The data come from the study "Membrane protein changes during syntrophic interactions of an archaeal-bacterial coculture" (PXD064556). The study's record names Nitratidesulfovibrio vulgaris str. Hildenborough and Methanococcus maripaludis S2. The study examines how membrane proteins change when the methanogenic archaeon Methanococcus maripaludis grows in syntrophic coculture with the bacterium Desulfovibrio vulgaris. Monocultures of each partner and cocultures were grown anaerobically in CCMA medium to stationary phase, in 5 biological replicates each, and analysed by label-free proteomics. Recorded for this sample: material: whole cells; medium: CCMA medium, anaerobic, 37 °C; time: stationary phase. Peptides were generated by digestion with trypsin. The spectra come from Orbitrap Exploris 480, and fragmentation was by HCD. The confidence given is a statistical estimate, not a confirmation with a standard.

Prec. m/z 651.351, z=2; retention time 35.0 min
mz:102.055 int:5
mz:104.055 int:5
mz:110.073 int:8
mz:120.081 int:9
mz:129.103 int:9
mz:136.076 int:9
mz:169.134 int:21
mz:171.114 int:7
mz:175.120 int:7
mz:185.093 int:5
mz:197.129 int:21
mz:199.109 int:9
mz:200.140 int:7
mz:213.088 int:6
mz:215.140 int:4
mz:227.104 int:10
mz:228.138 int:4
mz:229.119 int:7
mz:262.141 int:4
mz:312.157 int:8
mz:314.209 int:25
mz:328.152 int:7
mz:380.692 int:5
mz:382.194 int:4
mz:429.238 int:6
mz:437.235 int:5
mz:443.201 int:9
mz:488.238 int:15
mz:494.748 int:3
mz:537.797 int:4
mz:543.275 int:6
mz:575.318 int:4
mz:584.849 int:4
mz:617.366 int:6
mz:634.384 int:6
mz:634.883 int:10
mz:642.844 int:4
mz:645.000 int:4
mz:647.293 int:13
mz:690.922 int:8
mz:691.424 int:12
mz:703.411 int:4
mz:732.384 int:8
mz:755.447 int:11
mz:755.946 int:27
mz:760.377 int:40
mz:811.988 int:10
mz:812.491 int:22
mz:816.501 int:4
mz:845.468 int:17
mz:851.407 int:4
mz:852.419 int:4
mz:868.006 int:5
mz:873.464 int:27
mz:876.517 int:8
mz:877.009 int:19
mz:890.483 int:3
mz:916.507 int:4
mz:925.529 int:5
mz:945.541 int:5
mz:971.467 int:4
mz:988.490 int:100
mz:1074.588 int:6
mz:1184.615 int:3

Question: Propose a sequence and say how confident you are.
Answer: RNGDFGLIDPVV
Confidence: confident

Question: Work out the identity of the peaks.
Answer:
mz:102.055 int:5 [?]
mz:104.055 int:5 [?]
mz:110.073 int:8 [?]
mz:120.081 int:9 [Imm-F]
mz:129.103 int:9 [?]
mz:136.076 int:9 [?]
mz:169.134 int:21 [?]
mz:171.114 int:7 [?]
mz:175.120 int:7 [?]
mz:185.093 int:5 [?]
mz:197.129 int:21 [?]
mz:199.109 int:9 [?]
mz:200.140 int:7 [?]
mz:213.088 int:6 [?]
mz:215.140 int:4 [?]
mz:227.104 int:10 [?]
mz:228.138 int:4 [?]
mz:229.119 int:7 [?]
mz:262.141 int:4 [?]
mz:312.157 int:8 [internal DPV]
mz:314.209 int:25 [y3+]
mz:328.152 int:7 [?]
mz:380.692 int:5 [b7++]
mz:382.194 int:4 [?]
mz:429.238 int:6 [y4+]
mz:437.235 int:5 [b8++]
mz:443.201 int:9 [b4+]
mz:488.238 int:15 [?]
mz:494.748 int:3 [b9++]
mz:537.797 int:4 [?]
mz:543.275 int:6 [b10++]
mz:575.318 int:4 [?]
mz:584.849 int:4 [?]
mz:617.366 int:6 [?]
mz:634.384 int:6 [?]
mz:634.883 int:10 [?]
mz:642.844 int:4 [?]
mz:645.000 int:4 [?]
mz:647.293 int:13 [b6+]
mz:690.922 int:8 [?]
mz:691.424 int:12 [?]
mz:703.411 int:4 [?]
mz:732.384 int:8 [a7+]
mz:755.447 int:11 [?]
mz:755.946 int:27 [?]
mz:760.377 int:40 [b7+]
mz:811.988 int:10 [?]
mz:812.491 int:22 [?]
mz:816.501 int:4 [?]
mz:845.468 int:17 [a8+]
mz:851.407 int:4 [?]
mz:852.419 int:4 [?]
mz:868.006 int:5 [?]
mz:873.464 int:27 [b8+]
mz:876.517 int:8 [?]
mz:877.009 int:19 [?]
mz:890.483 int:3 [?]
mz:916.507 int:4 [?]
mz:925.529 int:5 [?]
mz:945.541 int:5 [?]
mz:971.467 int:4 [b9-NH3+]
mz:988.490 int:100 [b9+]
mz:1074.588 int:6 [?]
mz:1184.615 int:3 [b11+]

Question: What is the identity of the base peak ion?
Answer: Identity of m/z 988.490: b9+ - the first 9 residues (RNGDFGLID), charge 1+.